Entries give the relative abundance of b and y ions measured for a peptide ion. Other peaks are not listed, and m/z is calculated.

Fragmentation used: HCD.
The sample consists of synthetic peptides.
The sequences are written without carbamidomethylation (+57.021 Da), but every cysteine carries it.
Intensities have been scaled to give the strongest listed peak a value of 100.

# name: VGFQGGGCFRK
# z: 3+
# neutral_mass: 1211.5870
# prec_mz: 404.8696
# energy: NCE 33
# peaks
pk 781.377 100.0 = y7+
pk 391.192 29.0 = y7++
pk 724.356 22.0 = y6+
pk 909.436 20.0 = y8+
pk 362.682 16.0 = y6++
pk 450.282 15.0 = y3+
pk 147.113 14.0 = y1+
pk 455.222 12.0 = y8++
pk 157.097 11.0 = b2+
pk 557.267 11.0 = y10++
pk 667.334 11.0 = y5+
pk 303.214 8.0 = y2+
pk 334.171 8.0 = y5++
pk 610.313 7.0 = y4+
pk 305.660 6.0 = y4++
pk 528.756 5.0 = y9++
pk 304.166 2.0 = b3+

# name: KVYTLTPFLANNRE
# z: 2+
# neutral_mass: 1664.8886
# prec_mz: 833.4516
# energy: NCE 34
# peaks
pk 960.490 100.0 = y8+
pk 1061.537 41.0 = y9+
pk 1174.621 19.0 = y10+
pk 1275.669 19.0 = y11+
pk 391.234 12.0 = b3+
pk 1438.733 12.0 = y12+
pk 228.171 11.0 = b2+
pk 603.284 11.0 = y5+
pk 605.366 8.0 = b5+
pk 706.413 7.0 = b6+
pk 716.369 7.0 = y6+
pk 492.282 6.0 = b4+
pk 532.247 6.0 = y4+
pk 480.749 5.0 = y8++
pk 863.437 5.0 = y7+
pk 418.204 3.0 = y3+
pk 148.060 2.0 = y1+
pk 304.162 2.0 = y2+
pk 531.272 2.0 = y9++
pk 1537.801 1.0 = y13+

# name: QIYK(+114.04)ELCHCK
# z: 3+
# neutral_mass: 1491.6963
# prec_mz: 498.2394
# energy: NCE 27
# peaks
pk 626.284 100.0 = y8++
pk 604.233 45.0 = y4+
pk 544.752 31.0 = y7++
pk 444.202 24.0 = y3+
pk 307.143 21.0 = y2+
pk 359.162 18.0 = y5++
pk 717.317 18.0 = y5+
pk 682.826 16.0 = y9++
pk 846.360 15.0 = y6+
pk 423.683 14.0 = y6++
pk 673.803 10.0 = b9++
pk 302.620 7.0 = y4++
pk 242.150 6.0 = b2+
pk 147.113 5.0 = y1+
pk 222.605 3.0 = y3++
pk 405.213 1.0 = b3+

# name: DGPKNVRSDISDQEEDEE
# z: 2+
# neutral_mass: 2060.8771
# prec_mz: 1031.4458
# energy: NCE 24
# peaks
pk 973.932 100.0 = y17++
pk 893.398 33.0 = b16++
pk 957.919 27.0 = b17++
pk 835.884 18.0 = b15++
pk 771.363 9.0 = b14++
pk 778.274 9.0 = y6+
pk 1284.618 8.0 = b12+
pk 969.475 7.0 = b9+
pk 1082.559 7.0 = b10+
pk 945.422 6.0 = y16++
pk 1093.417 4.0 = y9+
pk 706.842 3.0 = b13++
pk 980.333 3.0 = y8+
pk 1169.591 3.0 = b11+
pk 398.203 2.0 = b4+
pk 521.173 2.0 = y4+
pk 611.315 2.0 = b6+
pk 650.215 2.0 = y5+
pk 767.416 2.0 = b7+
pk 1664.688 2.0 = y14+
pk 854.448 1.0 = b8+
pk 1412.676 1.0 = b13+
pk 1451.577 1.0 = y12+
pk 1541.719 1.0 = b14+

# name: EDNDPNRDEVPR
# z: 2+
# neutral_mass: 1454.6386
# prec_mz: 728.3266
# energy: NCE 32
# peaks
pk 491.757 100.0 = y8++
pk 606.292 28.0 = y10++
pk 500.283 11.0 = y4+
pk 371.240 8.0 = y3+
pk 272.172 7.0 = y2+
pk 956.370 7.0 = b8+
pk 1085.413 6.0 = b9+
pk 663.805 5.0 = y11++
pk 1184.481 4.0 = b10+
pk 175.119 3.0 = y1+
pk 615.310 2.0 = y5+
pk 841.344 1.0 = b7+

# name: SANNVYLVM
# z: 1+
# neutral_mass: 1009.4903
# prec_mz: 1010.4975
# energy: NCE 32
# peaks
pk 486.231 100.0 = b5+
pk 387.162 67.0 = b4+
pk 649.294 22.0 = b6+
pk 762.378 16.0 = b7+
pk 249.127 14.0 = y2+
pk 273.119 14.0 = b3+
pk 159.076 9.0 = b2+
pk 861.446 3.0 = b8+
pk 150.058 1.0 = y1+

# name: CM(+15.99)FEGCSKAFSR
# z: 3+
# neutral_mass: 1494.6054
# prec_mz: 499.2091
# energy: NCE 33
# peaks
pk 594.777 100.0 = y10++
pk 480.257 66.0 = y4+
pk 456.721 57.0 = y8++
pk 521.243 37.0 = y9++
pk 409.219 24.0 = y3+
pk 912.436 24.0 = y8+
pk 695.383 23.0 = y6+
pk 308.073 18.0 = b2+
pk 608.352 14.0 = y5+
pk 175.119 11.0 = y1+
pk 668.295 10.0 = y11++
pk 428.211 9.0 = y7++
pk 262.151 7.0 = y2+
pk 1041.478 6.0 = y9+
pk 584.184 5.0 = b4+
pk 304.679 4.0 = y5++
pk 348.195 4.0 = y6++
pk 455.142 4.0 = b3+
pk 855.414 4.0 = y7+
pk 641.206 2.0 = b5+

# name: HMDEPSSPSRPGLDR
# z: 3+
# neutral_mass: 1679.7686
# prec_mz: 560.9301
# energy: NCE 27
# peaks
pk 706.842 100.0 = y13++
pk 772.362 77.0 = y14++
pk 584.807 42.0 = y11++
pk 649.328 33.0 = y12++
pk 269.107 32.0 = b2+
pk 753.836 17.0 = b14++
pk 175.119 15.0 = y1+
pk 513.176 12.0 = b4+
pk 557.304 6.0 = y5+
pk 384.134 5.0 = b3+
pk 562.743 4.0 = b10++
pk 449.249 2.0 = y8++
pk 536.281 2.0 = y10++
pk 784.293 2.0 = b7+
pk 279.156 1.0 = y5++

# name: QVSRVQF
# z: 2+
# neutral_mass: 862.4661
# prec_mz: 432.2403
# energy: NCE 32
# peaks
pk 636.346 100.0 = y5+
pk 349.701 35.0 = b6++
pk 166.086 30.0 = y1+
pk 570.336 28.0 = b5+
pk 735.415 17.0 = y6+
pk 471.267 10.0 = b4+
pk 228.134 6.0 = b2+
pk 549.314 5.0 = y4+
pk 698.394 4.0 = b6+
pk 294.145 3.0 = y2+
pk 285.672 2.0 = b5++
pk 393.213 2.0 = y3+

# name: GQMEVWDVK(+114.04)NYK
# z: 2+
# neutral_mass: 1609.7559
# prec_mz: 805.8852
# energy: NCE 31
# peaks
pk 1066.532 100.0 = y7+
pk 186.087 64.0 = b2+
pk 880.452 44.0 = y6+
pk 1165.600 36.0 = y8+
pk 666.357 26.0 = y4+
pk 765.425 24.0 = y5+
pk 1294.643 23.0 = y9+
pk 446.170 20.0 = b4+
pk 317.128 18.0 = b3+
pk 1425.683 17.0 = y10+
pk 424.219 15.0 = y3+
pk 545.239 9.0 = b5+
pk 310.176 6.0 = y2+
pk 147.113 5.0 = y1+
pk 713.345 5.0 = y10++
pk 533.769 4.0 = y7++
pk 583.304 4.0 = y8++
pk 731.318 3.0 = b6+
pk 777.375 2.0 = y11++
pk 945.413 2.0 = b8+
pk 846.345 1.0 = b7+

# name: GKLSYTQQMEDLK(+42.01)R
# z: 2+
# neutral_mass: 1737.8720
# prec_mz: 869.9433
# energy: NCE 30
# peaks
pk 1190.583 100.0 = y9+
pk 1440.679 85.0 = y11+
pk 1089.536 48.0 = y8+
pk 1353.647 48.0 = y10+
pk 833.419 46.0 = y6+
pk 186.124 44.0 = b2+
pk 961.477 43.0 = y7+
pk 458.309 39.0 = y3+
pk 299.208 35.0 = b3+
pk 1553.763 34.0 = y12+
pk 702.378 28.0 = y5+
pk 573.336 25.0 = y4+
pk 175.119 23.0 = y1+
pk 549.303 18.0 = b5+
pk 386.240 16.0 = b4+
pk 345.224 11.0 = y2+
pk 841.433 9.0 = y13++
pk 778.409 8.0 = b7+
pk 1281.578 8.0 = b11+
pk 650.351 5.0 = b6+
pk 906.468 5.0 = b8+
pk 1037.508 4.0 = b9+
pk 1564.768 4.0 = b13+
pk 777.385 3.0 = y12++
pk 1166.551 3.0 = b10+